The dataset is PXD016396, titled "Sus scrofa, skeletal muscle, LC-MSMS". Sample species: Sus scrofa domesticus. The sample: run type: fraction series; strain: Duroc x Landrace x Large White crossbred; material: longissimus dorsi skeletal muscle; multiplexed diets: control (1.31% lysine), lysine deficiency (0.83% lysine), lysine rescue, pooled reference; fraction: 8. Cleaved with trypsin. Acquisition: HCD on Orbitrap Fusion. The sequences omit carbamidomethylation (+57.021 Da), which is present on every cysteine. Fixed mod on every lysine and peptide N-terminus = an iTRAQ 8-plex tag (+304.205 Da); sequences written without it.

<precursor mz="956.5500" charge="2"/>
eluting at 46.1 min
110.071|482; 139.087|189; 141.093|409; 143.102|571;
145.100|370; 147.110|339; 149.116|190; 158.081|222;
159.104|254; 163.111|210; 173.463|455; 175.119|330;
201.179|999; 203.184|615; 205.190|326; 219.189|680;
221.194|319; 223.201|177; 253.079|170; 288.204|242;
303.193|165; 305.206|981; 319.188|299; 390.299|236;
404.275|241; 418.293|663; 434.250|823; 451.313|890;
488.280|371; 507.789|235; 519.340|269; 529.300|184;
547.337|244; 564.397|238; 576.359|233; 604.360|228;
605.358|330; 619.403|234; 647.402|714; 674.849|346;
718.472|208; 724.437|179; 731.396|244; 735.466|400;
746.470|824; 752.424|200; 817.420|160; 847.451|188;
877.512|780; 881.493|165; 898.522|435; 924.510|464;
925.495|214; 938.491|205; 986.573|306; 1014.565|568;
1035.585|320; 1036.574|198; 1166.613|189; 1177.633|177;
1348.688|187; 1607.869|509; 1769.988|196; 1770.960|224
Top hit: LTGAVMHYGNLK - 99%
PTMs: only the fixed ones
Theoretical neutral mass: 1911.0862 Da
Intensity explained: 41%
Backbone bonds with an ion: 10 of 11
Precursor neutral mass: 1911.085 Da
Labelled peaks: 110.071 [imm H]; 390.299 [a1]; 418.293 [b1]; 451.313 [y1]; 507.789 [b7^2]; 519.340 [b2]; 564.397 [y2]; 576.359 [b3]; 619.403 [a4]; 647.402 [b4]; 674.849 [b10^2]; 718.472 [a5]; 731.396 [b11^2]; 735.466 [y4]; 746.470 [b5]; 877.512 [b6]; 881.493 [y5-17]; 898.522 [y5]; 986.573 [a7]; 1014.565 [b7]; 1035.585 [y6]; 1166.613 [y7]; 1177.633 [b8]; 1348.688 [b10]